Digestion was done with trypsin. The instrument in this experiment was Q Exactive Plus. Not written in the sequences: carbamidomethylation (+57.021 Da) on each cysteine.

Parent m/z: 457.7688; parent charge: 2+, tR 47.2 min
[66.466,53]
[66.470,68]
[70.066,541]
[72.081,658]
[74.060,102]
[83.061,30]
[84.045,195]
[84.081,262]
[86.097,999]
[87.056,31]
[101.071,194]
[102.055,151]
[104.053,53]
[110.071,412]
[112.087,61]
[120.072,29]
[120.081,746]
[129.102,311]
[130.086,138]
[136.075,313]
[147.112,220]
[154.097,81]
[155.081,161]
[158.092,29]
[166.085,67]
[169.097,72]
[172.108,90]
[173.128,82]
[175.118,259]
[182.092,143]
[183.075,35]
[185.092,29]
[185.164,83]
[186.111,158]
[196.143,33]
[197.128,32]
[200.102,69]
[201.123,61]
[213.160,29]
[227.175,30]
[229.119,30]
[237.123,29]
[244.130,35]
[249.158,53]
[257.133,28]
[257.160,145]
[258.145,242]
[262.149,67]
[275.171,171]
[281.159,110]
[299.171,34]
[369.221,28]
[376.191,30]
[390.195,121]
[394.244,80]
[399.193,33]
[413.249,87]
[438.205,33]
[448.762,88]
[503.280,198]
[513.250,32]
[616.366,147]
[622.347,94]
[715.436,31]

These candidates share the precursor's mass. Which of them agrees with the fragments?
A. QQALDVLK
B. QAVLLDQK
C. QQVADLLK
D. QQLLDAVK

B, which is QAVLLDQK. The counts of b and y ions that match are 1 for A, 8 for B, 1 for C and 1 for D.

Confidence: 99%
Ion assignments:
imm(L/I)	86.097
imm(V)	72.081
y1-H2O	129.102
imm(K-NH3)	84.081
y2-NH3	258.145
y1	147.112
y4	503.280
imm(Q-NH3)	84.045
a1	101.071
y2	275.171
y5	616.366
y2-H2O	257.160
b2-H2O	182.092
y1-NH3	130.086
y3	390.195
b3-H2O	281.159
b6-H2O	622.347
a2	172.108
precursor-H2O++	448.762
int(VL-CO)	185.164
b4-H2O	394.244
b2	200.102
int(LD-CO)	201.123
b2-NH3	183.075
b3	299.171
y6	715.436
int(LL)	227.175
int(LD)	229.119
int(VL)	213.160